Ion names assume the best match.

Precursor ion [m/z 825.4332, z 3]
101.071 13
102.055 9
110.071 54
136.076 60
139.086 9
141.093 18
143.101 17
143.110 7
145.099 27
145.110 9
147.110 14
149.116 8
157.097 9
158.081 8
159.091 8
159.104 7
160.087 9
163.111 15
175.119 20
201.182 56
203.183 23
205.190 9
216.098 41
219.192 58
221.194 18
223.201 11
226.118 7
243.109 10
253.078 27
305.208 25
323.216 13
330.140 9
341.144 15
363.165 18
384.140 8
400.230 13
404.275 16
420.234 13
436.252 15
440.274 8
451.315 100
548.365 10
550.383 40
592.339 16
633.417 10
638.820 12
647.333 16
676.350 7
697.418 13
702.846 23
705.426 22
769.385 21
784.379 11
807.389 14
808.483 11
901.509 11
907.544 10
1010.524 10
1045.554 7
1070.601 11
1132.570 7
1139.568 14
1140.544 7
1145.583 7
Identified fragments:
  451.315 y1+
  550.383 y2+
  907.544 y5+
  1070.601 y6+
  436.252 b1+
  769.385 b4+
  1010.524 b6+
  1139.568 b7+
  638.820 b8++
  702.846 b9++
  784.379 b10++
  101.071 Q immonium
  102.055 E immonium
  110.071 H immonium
  136.076 Y immonium
Hits:
1. (itraq8)-MFADLQEHQYVEEVK(itraq8)	0.99
Chemical formula: C97[13C]14H172N26[15N]2O33S; Precursor error: +0.2 ppm; Share of listed intensity explained: 35%; Bonds covered: 9 of 14; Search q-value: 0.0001; Cleavage: one end was not made by the enzyme

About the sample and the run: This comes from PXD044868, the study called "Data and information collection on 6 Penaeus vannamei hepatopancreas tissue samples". Sample species: Penaeus vannamei. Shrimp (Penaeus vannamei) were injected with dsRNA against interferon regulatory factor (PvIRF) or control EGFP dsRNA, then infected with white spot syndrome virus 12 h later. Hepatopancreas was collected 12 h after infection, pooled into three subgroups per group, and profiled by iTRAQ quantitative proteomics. Recorded for this sample: material: hepatopancreas; treatment: white spot syndrome virus infection; time: 12 h post infection. Protein cleavage by trypsin. Acquisition instrument: Q Exactive HF.